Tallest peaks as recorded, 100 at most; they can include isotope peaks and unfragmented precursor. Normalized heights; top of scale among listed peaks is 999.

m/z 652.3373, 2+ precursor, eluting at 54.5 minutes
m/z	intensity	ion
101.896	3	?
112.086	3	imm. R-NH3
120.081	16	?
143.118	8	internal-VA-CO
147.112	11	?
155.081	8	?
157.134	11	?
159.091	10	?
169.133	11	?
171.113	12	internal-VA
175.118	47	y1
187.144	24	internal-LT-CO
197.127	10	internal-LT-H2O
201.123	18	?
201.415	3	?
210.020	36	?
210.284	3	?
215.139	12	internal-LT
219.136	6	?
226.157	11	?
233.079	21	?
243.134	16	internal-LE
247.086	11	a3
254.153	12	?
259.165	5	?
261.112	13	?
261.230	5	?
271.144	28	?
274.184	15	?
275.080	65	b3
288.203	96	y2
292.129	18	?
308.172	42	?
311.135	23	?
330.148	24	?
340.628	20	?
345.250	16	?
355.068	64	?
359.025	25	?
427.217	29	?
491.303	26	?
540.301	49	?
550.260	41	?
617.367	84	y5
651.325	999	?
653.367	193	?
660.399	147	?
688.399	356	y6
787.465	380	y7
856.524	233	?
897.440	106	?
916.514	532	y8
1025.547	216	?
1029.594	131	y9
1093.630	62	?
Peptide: GGC[Carbamidomethyl]LEVALTDLR (prob. 0.99)
PTMs: carbamidomethylation on C3 | Chemical formula: C54H94N16O19S | Calculated mass: 1302.6602 Da | Precursor error: -0.1 ppm | Matched intensity: 41% | Measured neutral mass: 1302.660 Da | Order not shown by the fragments: G1-C3, L8-D10

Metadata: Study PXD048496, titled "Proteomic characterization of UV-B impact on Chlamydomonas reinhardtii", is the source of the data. The sample originates from Chlamydomonas reinhardtii. The study examines how UV-B exposure changes the proteome of the green alga Chlamydomonas reinhardtii, with attention to photoprotection and light-harvesting complex proteins. Cells were exposed to UV-B or kept under a UV-B-blocking filter, both under dim white light, for 16 h, in three biological replicates each. Experimental condition: material: cells, membrane-enriched pellet; treatment: UV-B; time: 16 h; medium: High Salt Medium. Proteins were proteolysed with trypsin. Instrument of acquisition: Q Exactive HF.